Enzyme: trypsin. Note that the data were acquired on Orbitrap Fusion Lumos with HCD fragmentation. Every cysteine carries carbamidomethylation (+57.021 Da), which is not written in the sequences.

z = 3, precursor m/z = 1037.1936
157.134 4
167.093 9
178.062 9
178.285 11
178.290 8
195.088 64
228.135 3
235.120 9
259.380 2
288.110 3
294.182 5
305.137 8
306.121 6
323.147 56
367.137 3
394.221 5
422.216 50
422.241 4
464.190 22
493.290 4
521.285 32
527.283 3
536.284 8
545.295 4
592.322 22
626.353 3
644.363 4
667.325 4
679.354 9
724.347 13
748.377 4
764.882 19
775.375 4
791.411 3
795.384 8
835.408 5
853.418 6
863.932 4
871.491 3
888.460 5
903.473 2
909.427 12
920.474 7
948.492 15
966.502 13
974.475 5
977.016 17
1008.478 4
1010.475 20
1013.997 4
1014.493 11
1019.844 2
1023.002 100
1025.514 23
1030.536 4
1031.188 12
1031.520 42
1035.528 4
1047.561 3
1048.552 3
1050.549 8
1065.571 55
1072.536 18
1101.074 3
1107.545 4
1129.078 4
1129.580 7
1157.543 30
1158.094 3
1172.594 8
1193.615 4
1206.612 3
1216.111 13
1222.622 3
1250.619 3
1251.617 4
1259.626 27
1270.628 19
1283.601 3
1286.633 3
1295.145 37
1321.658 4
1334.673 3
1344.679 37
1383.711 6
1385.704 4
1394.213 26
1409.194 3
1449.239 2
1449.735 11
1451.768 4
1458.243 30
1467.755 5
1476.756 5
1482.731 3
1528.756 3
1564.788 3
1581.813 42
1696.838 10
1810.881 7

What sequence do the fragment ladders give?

The 3+ precursor ion, m/z 1037.1936, has neutral mass 3108.559 Da.

y series, read from the C-terminus, beginning at water plus a proton (19.018):
y2 294.182: +275.164 = a gap that could be F + K
y3 422.241: +128.059 = Q
y4 536.284: +114.043 = N
y5 667.325: +131.041 = M
y6 724.347: +57.022 = G
y7 795.384: +71.037 = A
y8 909.427: +114.043 = N
y9 1010.475: +101.048 = T
y10 1157.543: +147.068 = F
y11 1270.628: +113.085 = L/I
y12 1383.711: +113.083 = L/I
y14 1581.813: +198.102 = a gap that could be P + T
y15 1696.838: +115.025 = D
y16 1810.881: +114.043 = N
MH+ exceeds the last y ion by 1298.69, corresponding to an unresolved gap

Reading the b ions from the N-terminus, with a proton (1.007) as the start:
b2 195.088: +194.081 = a gap that could be G + H
b3 323.147: +128.059 = Q
b4 422.216: +99.069 = V
b5 521.285: +99.069 = V
b6 592.322: +71.037 = A
b7 679.354: +87.032 = S
b9 853.418: +174.064 = perhaps S + S
b10 966.502: +113.084 = L/I
b11 1065.571: +99.069 = V
b 1528.756: +463.185 = an unresolved gap

Between the cleavages of b 1065.571 and y 1810.881, by the precursor mass: 234.12 = a gap that could be H + P

From these steps alone: (194.081 Da)QVVAS(174.064 Da)LV(234.12 Da)ND(198.102 Da)LLFTNAGMNQ(275.164 Da). L is written for L/I.

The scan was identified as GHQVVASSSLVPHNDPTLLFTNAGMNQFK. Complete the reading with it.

GH weighs 194.080, for the gap of 194.081.
SS weighs 174.064, for the gap of 174.064.
PH weighs 234.112, for the gap of 234.12.
PT weighs 198.100, for the gap of 198.102.
FK weighs 275.163, for the gap of 275.164.
The whole peptide comes to 3108.545 Da, against 3108.559 measured.

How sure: firm
Fragment matches: 167.09: a2+ | 195.09: b2+ | 228.14: int(QV) | 235.12: int(PH) | 294.18: y2+ | 305.14: b3-H2O+ | 306.12: b3-NH3+ | 323.15: b3+ | 367.14: int(HND) | 394.22: a4+ | 422.22: b4+ | 422.24: y3+ | 464.19: int(PHND) | 493.29: a5+ | 521.29: b5+ | 536.28: y4+ | 592.32: b6+ | 667.33: y5+ | 679.35: b7+ | 724.35: y6+ | 748.38: b8-H2O+ | 764.88: b15++ | 791.41: y14++ | 795.38: y7+ | 835.41: b9-H2O+ | 853.42: b9+ | 863.93: b17++ | 909.43: y8+ | 920.47: b18++ | 948.49: b10-H2O+ | 966.50: b10+ | 974.48: y17++ | 977.02: b19++ | 1010.48: y9+ | 1014.00: y18-H2O++ | 1014.49: y18-NH3++ | 1023.00: y18++ | 1031.19: prec-H2O+++ | 1031.52: prec-NH3+++ | 1047.56: b11-H2O+ | 1048.55: b11-NH3+ | 1050.55: b20++ | 1065.57: b11+ | 1072.54: y19++ | 1101.07: b21++ | 1129.08: y20++ | 1129.58: y20++ iso1 | 1157.54: y10+ | 1158.09: b22++ | 1172.59: y21++ | 1193.62: b23++ | 1216.11: y22++ | 1250.62: y23-H2O++ | 1259.63: y23++ | 1270.63: y11+ | 1286.63: y24-NH3++ | 1295.15: y24++ | 1344.68: b26++ | 1383.71: y12+ | 1385.70: y26-NH3++ | 1394.21: y26++ | 1449.24: y27-H2O++ | 1449.74: y27-NH3++ | 1458.24: y27++ | 1528.76: b15+ | 1564.79: y14-NH3+ | 1581.81: y14+ | 1696.84: y15+ | 1810.88: y16+